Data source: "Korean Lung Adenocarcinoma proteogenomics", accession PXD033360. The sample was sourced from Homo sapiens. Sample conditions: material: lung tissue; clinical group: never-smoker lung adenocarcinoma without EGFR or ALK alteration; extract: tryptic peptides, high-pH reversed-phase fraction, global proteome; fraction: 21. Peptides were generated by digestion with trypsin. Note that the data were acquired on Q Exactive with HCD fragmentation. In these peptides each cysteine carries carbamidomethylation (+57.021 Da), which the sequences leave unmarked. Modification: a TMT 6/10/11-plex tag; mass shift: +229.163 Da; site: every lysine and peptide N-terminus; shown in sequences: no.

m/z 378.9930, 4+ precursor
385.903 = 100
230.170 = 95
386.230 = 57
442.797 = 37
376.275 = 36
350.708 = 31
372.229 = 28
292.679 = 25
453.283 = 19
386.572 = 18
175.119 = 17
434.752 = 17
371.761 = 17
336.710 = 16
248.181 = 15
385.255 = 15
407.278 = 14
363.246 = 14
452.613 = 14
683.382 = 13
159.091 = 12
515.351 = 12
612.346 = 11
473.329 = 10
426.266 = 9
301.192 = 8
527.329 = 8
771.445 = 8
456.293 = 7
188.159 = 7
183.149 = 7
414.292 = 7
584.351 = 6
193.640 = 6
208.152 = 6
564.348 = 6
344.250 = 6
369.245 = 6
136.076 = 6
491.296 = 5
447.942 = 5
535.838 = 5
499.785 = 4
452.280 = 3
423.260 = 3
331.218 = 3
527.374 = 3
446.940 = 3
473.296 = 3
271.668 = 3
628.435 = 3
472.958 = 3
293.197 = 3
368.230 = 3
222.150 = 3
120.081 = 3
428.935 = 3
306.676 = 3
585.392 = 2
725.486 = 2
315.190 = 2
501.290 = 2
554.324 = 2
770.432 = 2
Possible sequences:
  RGWAAPIRK (high, 99%)
Calculated mass: 1511.9454 Da
Matched intensity: 52%
Backbone bonds with an ion: 8 of 8
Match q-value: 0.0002
Source protein: Haloacid dehalogenase-like hydrolase domain-containing 5 (HDHD5, Q9BXW7)
Protein positions: 299-307
Species: Homo sapiens
Annotation:
159.091: Imm-W
193.640: b1++
222.150: b2++
230.170: tag ion
306.676: b3-NH3++
315.190: b3++
350.708: b4++
363.246: y4-NH3++
371.761: y4++
376.275: y1
386.230: b5++
407.278: y5++
426.266: b2-NH3
434.752: b6++
442.797: y6++
491.296: b7++
515.351: y2-NH3
527.329: y7-NH3++
535.838: y7++
564.348: y8++
612.346: b3-NH3
628.435: y3-NH3
683.382: b4-NH3
725.486: y4-NH3
771.445: b5